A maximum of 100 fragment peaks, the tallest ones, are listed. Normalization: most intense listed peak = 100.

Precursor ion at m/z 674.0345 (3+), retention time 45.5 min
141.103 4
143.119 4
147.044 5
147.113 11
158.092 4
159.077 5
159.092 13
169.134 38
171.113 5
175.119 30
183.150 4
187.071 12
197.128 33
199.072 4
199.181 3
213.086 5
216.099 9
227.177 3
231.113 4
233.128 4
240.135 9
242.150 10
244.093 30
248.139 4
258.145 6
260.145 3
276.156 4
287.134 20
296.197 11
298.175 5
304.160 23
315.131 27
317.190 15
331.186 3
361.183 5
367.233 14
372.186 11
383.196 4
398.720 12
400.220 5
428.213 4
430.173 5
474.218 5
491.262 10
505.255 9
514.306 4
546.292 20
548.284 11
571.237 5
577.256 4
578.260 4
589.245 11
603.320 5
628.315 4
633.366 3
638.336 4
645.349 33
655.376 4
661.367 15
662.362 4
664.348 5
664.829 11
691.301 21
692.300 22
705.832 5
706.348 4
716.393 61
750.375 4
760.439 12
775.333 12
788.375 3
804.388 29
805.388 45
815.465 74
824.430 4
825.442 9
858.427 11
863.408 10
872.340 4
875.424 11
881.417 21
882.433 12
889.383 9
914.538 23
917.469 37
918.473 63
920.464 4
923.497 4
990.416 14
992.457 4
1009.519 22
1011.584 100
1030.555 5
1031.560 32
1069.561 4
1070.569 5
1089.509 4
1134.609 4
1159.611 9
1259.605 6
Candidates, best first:
1. KQDKYSMKPVVAVLEER - 99%
PTMs: none
Precursor error: -0.3 ppm
Explained intensity: 38%
Bonds covered: 11 of 16
From protein: Phosphoglycerate kinase (DPMN_103136, A0A9D4H9A4)
Organism: Dreissena polymorpha
Measured neutral mass: 2019.082 Da
Order not fixed by the main ion series: K1-D3, K4-S6, L14-E15
Peak assignments: 175.12 (y1); 304.16 (y2); 546.29 (y4); 645.35 (y5); 716.39 (y6); 815.47 (y7); 914.54 (y8); 1011.58 (y9); 372.19 (b3); 750.38 (b6); 881.42 (b7); 1009.52 (b8); 505.26 (b8 2+); 603.32 (b10 2+); 923.50 (b16 2+); 158.09 (y1-NH3); 287.13 (y2-NH3); 240.14 (b2-NH3); 863.41 (b7-H2O); 296.20 (int. PVV); 367.23 (int. PVVA)
Probably co-isolated: GEGAILLNSEGER/2 at m/z 672.84, with 187.07 (b2); 244.09 (b3); 315.13 (b4); 361.18 (y3); 428.21 (b5); 577.26 (y5); 691.30 (y6); 804.39 (y7); 917.47 (y8); 1030.56 (y9)

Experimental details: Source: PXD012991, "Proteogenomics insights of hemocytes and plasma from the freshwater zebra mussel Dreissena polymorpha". Sample: Dreissena polymorpha. The digest was prepared with trypsin. The measurements were made on Q Exactive.